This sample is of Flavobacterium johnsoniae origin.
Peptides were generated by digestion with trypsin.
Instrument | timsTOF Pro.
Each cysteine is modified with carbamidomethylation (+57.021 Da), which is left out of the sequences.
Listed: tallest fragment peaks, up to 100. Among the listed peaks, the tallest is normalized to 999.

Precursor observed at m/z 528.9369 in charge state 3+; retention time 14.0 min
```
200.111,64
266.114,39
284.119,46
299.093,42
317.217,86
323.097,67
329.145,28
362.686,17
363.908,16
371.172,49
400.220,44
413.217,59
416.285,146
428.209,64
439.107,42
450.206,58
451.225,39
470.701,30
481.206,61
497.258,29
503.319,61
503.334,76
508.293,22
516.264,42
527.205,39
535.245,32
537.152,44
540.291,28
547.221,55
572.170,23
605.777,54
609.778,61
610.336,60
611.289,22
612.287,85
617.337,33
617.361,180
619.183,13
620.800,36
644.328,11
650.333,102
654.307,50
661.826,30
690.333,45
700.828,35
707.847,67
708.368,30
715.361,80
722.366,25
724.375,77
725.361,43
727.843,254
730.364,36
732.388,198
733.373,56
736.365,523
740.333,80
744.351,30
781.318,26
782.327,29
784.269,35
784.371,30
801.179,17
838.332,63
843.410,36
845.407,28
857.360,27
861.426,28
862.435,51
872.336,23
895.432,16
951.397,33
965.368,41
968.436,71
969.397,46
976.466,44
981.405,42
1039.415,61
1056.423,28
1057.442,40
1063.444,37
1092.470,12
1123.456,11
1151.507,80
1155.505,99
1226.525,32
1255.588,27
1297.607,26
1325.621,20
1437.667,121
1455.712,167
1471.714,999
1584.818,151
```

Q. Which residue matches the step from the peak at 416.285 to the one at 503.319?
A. gap=87.034; residue=serine (S); residue mass=87.032

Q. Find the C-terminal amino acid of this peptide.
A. Lysine, i.e. K.

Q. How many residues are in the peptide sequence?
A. 15 residues in total.

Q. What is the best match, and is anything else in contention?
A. LGDRPANEDNSVVAK
ID confidence: almost certain, 99%

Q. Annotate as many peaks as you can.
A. [(317.217, "y3+"), (362.686, "b7++"), (400.220, "int. NSVV"), (416.285, "y4+"), (503.319, "y5+"), (527.205, "int. PANED"), (610.336, "b6+"), (617.361, "y6+"), (650.333, "y12++"), (707.847, "y13++"), (715.361, "y7-NH3+"), (724.375, "b7+"), (727.843, "y14-NH3++"), (732.388, "y7+"), (736.365, "y14++"), (843.410, "y8-H2O+"), (861.426, "y8+"), (968.436, "b9+"), (1151.507, "b11-H2O+"), (1471.714, "y14+")]

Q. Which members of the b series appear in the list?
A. b6, b7 and b9.

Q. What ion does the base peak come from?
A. At m/z 1471.714: y14+, corresponding to the last 14 residues (GDRPANEDNSVVAK), charge 1+.